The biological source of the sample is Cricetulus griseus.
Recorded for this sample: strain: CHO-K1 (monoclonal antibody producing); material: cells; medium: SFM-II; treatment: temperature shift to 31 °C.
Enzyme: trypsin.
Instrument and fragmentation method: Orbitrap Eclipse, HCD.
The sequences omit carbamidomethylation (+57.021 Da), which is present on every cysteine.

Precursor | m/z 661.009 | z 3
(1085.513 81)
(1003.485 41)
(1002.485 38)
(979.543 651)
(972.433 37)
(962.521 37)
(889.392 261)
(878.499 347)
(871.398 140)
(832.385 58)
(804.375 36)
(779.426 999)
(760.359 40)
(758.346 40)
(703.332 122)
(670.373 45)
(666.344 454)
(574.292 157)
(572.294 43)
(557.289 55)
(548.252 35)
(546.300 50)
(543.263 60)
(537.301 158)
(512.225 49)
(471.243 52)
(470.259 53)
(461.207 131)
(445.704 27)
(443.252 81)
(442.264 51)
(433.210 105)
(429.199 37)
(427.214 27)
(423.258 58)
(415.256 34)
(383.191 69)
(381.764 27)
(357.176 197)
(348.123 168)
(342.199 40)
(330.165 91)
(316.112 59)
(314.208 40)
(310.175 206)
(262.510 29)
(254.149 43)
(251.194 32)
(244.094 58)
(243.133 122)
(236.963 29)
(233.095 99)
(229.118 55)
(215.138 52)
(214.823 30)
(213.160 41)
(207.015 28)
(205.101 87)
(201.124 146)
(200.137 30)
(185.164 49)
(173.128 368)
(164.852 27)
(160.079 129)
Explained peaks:
173.128: int TV-CO
185.164: int VI-CO
201.124: int TV
205.101: a2
213.160: int VI
215.138: int IT
229.118: int DL
233.095: b2
243.133: int LE
244.094: int EN
310.175: y2
314.208: int ITV
316.112: int EEG
330.165: int TDL
348.123: b3
357.176: int IEN
423.258: y3
429.199: int LEEG
433.210: a4
443.252: int TDLL
461.207: b4
470.259: int IENI
471.243: int DLLE
537.301: y4
574.292: b5
666.344: y5
703.332: b6
779.426: y6
804.375: a7
832.385: b7
871.398: b8-H2O
878.499: y7
889.392: b8
962.521: y8-NH3
979.543: y8
1002.485: b9
1003.485: b9 isotope
1085.513: b10-H2O
Call: MTDLLEEGITVIENIYK (99%)
Elemental formula: C88H145N19O30S
Matched intensity: 84%
Bonds covered: 14 of 16
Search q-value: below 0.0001
Precursor neutral mass: 1980.005 Da
Residues whose order the peaks leave open: M1-T2, Y16-K17